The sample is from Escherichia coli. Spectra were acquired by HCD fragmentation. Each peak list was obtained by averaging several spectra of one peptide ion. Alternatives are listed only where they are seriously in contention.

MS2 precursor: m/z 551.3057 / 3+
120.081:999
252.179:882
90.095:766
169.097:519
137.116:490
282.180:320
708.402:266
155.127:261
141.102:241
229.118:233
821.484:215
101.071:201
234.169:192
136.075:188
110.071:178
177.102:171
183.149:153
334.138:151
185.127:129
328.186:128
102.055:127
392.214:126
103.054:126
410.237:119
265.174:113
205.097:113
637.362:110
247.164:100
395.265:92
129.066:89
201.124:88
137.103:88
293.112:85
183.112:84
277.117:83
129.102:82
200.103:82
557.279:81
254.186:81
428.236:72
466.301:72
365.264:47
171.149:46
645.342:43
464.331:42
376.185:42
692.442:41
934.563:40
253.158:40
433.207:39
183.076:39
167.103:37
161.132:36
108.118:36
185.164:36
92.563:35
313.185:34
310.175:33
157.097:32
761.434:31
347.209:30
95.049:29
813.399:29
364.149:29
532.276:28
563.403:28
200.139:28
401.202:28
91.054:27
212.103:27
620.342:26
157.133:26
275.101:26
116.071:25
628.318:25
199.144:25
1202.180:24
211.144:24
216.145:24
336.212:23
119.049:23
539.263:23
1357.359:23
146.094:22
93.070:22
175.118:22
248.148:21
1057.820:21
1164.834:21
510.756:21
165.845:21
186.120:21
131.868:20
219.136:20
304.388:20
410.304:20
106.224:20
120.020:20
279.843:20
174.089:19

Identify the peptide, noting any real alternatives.
K[+8.0142]QYEAQGFEVVIPK[+8.0142]
Confidence in the match: 0.99

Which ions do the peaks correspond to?
120.081 is imm F | 252.179 is y_2 | 137.116 is y_1-H2O | 155.127 is y_1 | 101.071 is imm Q | 234.169 is y_2-H2O | 136.075 is imm Y | 334.138 is int(GFE) | 328.186 is int(EVV) | 102.055 is imm E | 265.174 is b_2 | 247.164 is b_2-H2O | 557.279 is b_4 | 428.236 is b_3 | 365.264 is y_3 | 464.331 is y_4 | 376.185 is int(FEV) | 692.442 is y_6 | 433.207 is int(GFEV) | 310.175 is int(EVV-H2O) | 813.399 is b_7 | 364.149 is int(YEA) | 563.403 is y_5 | 628.318 is b_5 | 248.148 is b_2-NH3

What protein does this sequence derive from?
Thiosulfate-binding protein (cysP, P16700), residues 226 to 239.

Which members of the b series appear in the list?
b2, b3, b4, b5 and b7.

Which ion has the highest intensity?
m/z 120.081 is labelled imm F, which refers to the immonium ion of phenylalanine.

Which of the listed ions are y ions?
y1, y2, y3, y4, y5 and y6.